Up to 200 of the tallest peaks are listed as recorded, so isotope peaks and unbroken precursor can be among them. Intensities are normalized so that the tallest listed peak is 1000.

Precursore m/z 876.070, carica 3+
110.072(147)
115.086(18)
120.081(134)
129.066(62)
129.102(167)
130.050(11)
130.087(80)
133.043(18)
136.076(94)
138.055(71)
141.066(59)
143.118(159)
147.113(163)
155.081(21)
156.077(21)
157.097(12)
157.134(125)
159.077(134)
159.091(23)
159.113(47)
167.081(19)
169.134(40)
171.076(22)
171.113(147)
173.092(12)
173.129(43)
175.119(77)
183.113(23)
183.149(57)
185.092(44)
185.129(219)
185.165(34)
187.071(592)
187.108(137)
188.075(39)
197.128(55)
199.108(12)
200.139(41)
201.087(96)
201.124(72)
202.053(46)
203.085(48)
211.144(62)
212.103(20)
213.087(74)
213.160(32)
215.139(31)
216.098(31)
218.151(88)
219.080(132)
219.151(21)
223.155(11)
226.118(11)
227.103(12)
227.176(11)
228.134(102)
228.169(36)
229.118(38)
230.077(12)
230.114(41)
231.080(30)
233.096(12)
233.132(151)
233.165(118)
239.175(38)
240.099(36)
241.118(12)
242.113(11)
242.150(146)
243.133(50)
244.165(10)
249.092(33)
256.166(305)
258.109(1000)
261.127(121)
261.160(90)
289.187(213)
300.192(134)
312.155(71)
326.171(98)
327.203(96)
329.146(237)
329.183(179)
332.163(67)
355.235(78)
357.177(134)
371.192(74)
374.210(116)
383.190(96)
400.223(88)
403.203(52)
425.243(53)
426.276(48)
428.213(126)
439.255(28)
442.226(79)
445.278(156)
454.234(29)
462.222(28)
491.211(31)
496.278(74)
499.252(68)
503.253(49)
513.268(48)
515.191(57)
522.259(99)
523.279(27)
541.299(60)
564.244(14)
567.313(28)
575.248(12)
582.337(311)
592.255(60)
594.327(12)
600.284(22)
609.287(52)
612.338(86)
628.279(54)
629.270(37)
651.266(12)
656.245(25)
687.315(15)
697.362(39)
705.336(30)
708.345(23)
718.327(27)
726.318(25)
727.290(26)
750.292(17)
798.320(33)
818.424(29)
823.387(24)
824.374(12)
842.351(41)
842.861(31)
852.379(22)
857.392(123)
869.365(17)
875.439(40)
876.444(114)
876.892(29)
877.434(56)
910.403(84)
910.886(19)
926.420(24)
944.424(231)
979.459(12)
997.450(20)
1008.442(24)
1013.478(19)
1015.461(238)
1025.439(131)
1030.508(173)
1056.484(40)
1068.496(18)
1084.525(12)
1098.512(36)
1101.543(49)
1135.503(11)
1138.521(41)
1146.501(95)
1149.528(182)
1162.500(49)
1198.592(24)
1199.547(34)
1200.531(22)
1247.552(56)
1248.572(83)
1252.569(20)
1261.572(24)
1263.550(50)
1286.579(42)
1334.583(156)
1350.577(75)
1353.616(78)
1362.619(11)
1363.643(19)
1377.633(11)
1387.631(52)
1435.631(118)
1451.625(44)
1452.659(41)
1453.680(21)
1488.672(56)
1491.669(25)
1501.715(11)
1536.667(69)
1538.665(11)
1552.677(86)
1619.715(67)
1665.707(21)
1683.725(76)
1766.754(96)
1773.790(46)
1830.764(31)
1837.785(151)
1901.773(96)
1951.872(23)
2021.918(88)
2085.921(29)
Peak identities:
147.113 → y_1
218.151 → y_2
289.187 → y_3
445.278 → y_5
582.337 → y_6
697.362 → y_7
857.392 → y_8
944.424 → y_9
1015.461 → y_10
1162.500 → y_11
1263.550 → y_12
1350.577 → y_13
1451.625 → y_14
726.318 → y_14++
1552.677 → y_15
1683.725 → y_16
1830.764 → y_17
1901.773 → y_18
2085.921 → y_20
187.071 → b_2
258.109 → b_3
357.177 → b_4
428.213 → b_5
541.299 → b_6
612.338 → b_7
129.102 → y_1-H2O
130.087 → y_1-NH3
200.139 → y_2-H2O
201.124 → y_2-NH3
926.420 → y_9-H2O
997.450 → y_10-H2O
1199.547 → y_12-CH4SO
1286.579 → y_13-CH4SO
1387.631 → y_14-CH4SO
1488.672 → y_15-CH4SO
1619.715 → y_16-CH4SO
1665.707 → y_16-H2O
1766.754 → y_17-CH4SO
1837.785 → y_18-CH4SO
2021.918 → y_20-CH4SO
240.099 → b_3-H2O
594.327 → b_7-H2O
159.077 → a_2
230.114 → a_3
329.183 → a_4
400.223 → a_5
228.134 → internal-GVA
242.150 → internal-AVA
256.166 → internal-ALA
332.163 → internal-IAM[Oxidation]
355.235 → internal-AVAL
371.192 → internal-EAVA
403.203 → internal-AIAM[Oxidation]
110.072 → H immonium
133.043 → C(cam) immonium
188.075 → b_2 13C
Possible peptides:
- GEAVALAIAM[Oxidation]MTTSTM[Oxidation]ASC[Carbamidomethyl]DHGVAAK, about even
- GEAVALAIAM[Oxidation]M[Oxidation]TTSTMASC[Carbamidomethyl]DHGVAAK, less likely
- GEAVALAIAMM[Oxidation]TTSTM[Oxidation]ASC[Carbamidomethyl]DHGVAAK, less likely
Protein's organism: Spodoptera frugiperda

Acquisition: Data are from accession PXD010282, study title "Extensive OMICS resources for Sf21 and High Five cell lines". The study's record names Spodoptera frugiperda and Trichoplusia ni. Enzymatic digestion was performed using trypsin. Where isotope peaks gave a fragment's charge, it was converted to its singly charged m/z.